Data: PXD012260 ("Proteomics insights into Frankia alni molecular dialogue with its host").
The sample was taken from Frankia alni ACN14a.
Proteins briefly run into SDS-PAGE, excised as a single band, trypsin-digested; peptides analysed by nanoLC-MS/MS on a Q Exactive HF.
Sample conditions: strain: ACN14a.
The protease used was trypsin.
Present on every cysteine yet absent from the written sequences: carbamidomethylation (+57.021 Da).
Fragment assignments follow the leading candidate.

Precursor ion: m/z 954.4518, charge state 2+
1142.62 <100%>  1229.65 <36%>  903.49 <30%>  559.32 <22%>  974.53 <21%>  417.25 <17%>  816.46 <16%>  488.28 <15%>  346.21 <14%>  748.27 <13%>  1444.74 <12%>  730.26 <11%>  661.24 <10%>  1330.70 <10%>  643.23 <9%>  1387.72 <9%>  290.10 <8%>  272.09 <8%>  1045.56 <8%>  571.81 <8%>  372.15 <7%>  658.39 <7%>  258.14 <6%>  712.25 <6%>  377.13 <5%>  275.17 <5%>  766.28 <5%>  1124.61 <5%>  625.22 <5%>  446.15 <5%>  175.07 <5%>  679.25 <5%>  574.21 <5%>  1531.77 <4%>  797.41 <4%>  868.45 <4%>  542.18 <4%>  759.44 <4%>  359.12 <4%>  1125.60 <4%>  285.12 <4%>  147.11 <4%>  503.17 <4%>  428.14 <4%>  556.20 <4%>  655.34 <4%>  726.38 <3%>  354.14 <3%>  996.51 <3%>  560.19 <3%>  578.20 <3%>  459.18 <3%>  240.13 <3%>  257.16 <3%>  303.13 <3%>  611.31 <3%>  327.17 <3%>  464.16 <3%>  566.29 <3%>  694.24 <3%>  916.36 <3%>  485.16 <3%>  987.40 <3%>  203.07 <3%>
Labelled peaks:
147.11: y1 +K
275.17: y2 +Q
346.21: y3 +A
417.25: y4 +A
488.28: y5 +A
559.32: y6 +A
658.39: y7 +V
759.44: y8 +T
816.46: y9 +G
903.49: y10 +S
974.53: y11 +A
1045.56: y12 +A
1142.62: y13 +P
571.81: y13++
1229.65: y14 +S
1330.70: y15 +T
1387.72: y16 +G
1444.74: y17 +G
1531.77: y18 +S
175.07: b2 +SS
290.10: b3 +D
377.13: b4 +S
464.16: b5 +S
578.20: b7 +GG
679.25: b8 +T
766.28: b9 +S
257.16: y2-H2O
258.14: y2-NH3
1124.61: y13-H2O
1125.60: y13-NH3
272.09: b3-H2O
359.12: b4-H2O
446.15: b5-H2O
503.17: b6-H2O
560.19: b7-H2O
661.24: b8-H2O
748.27: b9-H2O
916.36: b11-H2O
987.40: b12-H2O
203.07: SD internal
240.13: PAA internal
303.13: SGGT internal
327.17: SPAA internal
Sequence: SSDSSGGTSPAASGTVAAAAQK (99%)
Share of listed intensity explained: 83%; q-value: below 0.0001; From protein: Serine protease, heat shock protein (FRAAL0094, Q0RUG4); Protein positions: 40-61